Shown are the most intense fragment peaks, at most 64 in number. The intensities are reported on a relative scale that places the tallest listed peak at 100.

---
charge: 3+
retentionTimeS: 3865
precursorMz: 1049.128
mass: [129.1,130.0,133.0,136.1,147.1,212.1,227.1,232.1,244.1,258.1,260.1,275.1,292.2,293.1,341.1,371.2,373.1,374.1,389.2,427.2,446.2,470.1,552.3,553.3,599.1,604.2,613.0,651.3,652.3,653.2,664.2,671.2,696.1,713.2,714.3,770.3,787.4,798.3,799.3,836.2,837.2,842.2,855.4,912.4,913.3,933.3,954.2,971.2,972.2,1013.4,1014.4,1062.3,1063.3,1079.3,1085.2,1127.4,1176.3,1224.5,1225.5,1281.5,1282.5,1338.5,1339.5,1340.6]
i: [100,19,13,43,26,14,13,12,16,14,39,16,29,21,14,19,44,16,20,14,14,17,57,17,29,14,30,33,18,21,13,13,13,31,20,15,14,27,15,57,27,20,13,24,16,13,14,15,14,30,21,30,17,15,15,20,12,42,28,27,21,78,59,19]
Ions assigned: imm. Y 136.1; y1 147.1; y2 260.1; y3 389.2; y4 552.3; y4 iso1 553.3; y10^2 613.0; y5 651.3; y5 iso1 652.3; b11^2 653.2; y6 798.3; b7 836.2; b7 iso1 837.2; y7 912.4; y7 iso1 913.3; b8 933.3; y8 1013.4; y8 iso1 1014.4; b9 1062.3; b9 iso1 1063.3; y9 1127.4; b10 1176.3; y10 1224.5; y10 iso1 1225.5; y11 1281.5; y11 iso1 1282.5; y12 1338.5; y12 iso1 1339.5
Suggested sequence: GDYKPC(+57.02)DPENEENC(+57.02)VGGPNTNFVYEIK
Match probability: 0.99
Formula: C134H197N35O49S2
Theoretical neutral mass: 3144.3441 Da
From protein: Uncharacterized protein (A0A913YLB2)
Protein's organism: Exaiptasia diaphana
Observed mass: 3144.362 Da
Residues whose order the peaks leave open: G1-D7, E12-V15

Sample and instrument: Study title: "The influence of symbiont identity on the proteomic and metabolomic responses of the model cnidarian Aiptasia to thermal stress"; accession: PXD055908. Organism of origin: Exaiptasia diaphana. Conditions of this sample: material: host tissue fraction (symbionts removed). The enzyme used for digestion was trypsin. Fragmentation by HCD; spectra measured on Orbitrap Fusion Lumos. Fragment masses are of low resolution, good to about 0.5 m/z.